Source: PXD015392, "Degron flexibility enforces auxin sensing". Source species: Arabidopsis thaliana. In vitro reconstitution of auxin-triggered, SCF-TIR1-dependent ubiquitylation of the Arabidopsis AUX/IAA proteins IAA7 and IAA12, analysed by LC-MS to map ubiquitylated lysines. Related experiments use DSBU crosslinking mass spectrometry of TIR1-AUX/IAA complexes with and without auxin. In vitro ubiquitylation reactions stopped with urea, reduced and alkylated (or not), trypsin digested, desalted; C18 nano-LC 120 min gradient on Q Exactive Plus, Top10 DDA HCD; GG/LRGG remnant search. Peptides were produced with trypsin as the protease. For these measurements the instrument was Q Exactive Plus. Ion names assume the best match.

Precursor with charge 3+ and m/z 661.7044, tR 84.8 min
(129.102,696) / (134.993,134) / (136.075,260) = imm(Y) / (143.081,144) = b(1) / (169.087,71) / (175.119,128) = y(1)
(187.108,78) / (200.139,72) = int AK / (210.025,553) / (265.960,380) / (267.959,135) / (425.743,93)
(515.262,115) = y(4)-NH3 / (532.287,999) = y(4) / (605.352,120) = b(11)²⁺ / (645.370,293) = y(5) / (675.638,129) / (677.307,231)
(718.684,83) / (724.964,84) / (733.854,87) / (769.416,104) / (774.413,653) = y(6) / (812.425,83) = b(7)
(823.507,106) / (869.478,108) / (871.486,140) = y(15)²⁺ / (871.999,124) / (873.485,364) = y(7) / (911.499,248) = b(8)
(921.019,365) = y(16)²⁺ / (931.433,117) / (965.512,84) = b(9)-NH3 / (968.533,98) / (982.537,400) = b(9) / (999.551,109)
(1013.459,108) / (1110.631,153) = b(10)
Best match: (+43.01)-VVDLARDVAKVELPPYR
Estimated confidence: 85%
Lower-ranked matches: anything else, probability 15%
Modified residues: carbamylation on the N-terminus
Chemical formula: C89H147N25O26
Calculated mass: 1982.0949 Da
Precursor error: -1.8 ppm
Explained intensity: 56%
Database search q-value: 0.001
Stretches of unproven order: D3-D7, P14-Y16